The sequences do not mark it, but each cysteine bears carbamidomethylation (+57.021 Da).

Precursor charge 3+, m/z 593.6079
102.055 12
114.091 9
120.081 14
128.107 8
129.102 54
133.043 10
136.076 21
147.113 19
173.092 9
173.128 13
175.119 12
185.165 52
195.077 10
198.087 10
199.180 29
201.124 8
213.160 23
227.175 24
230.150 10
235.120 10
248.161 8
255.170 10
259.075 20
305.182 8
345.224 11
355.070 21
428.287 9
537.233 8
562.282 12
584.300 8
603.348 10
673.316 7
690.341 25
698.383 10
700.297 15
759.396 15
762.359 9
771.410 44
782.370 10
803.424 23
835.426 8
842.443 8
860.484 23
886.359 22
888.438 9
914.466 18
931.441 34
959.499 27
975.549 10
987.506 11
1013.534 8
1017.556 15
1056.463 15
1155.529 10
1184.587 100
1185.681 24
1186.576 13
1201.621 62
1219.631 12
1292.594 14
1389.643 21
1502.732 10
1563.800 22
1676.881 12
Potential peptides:
1. EM[+15.9949]LPHVGIGEYCETK, probability 0.99
Chemical formula: C76H119N19O26S2
Matched intensity: 24%
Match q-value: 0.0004
Order not shown by the fragments: E1-M2, G7-I8, G9-E10, C12-E13
Peak assignments: 102.055 = a1, 129.102 = y1-H2O, 133.043 = immonium C(cam), 136.076 = immonium Y, 147.113 = y1, 230.150 = y2-H2O, 248.161 = y2, 259.075 = b2-H2O, 537.233 = y4, 700.297 = y5, 762.359 = b7-H2O, 886.359 = y7, 1056.463 = y9, 1155.529 = y10, 1292.594 = y11, 1389.643 = y12, 1502.732 = y13

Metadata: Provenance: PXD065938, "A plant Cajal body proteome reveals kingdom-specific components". The sample was taken from Nicotiana benthamiana. Sample details: material: leaf nuclear fractions and isolated Cajal bodies; extract: fluorescence-activated sorted nuclei and particles, crosslink reversed; method: label-free, Orbitrap Exploris 480, top20 HCD; pooled peak list. Protease: trypsin. Fragment peaks have been charge-reduced to 1+ wherever their charge could be determined.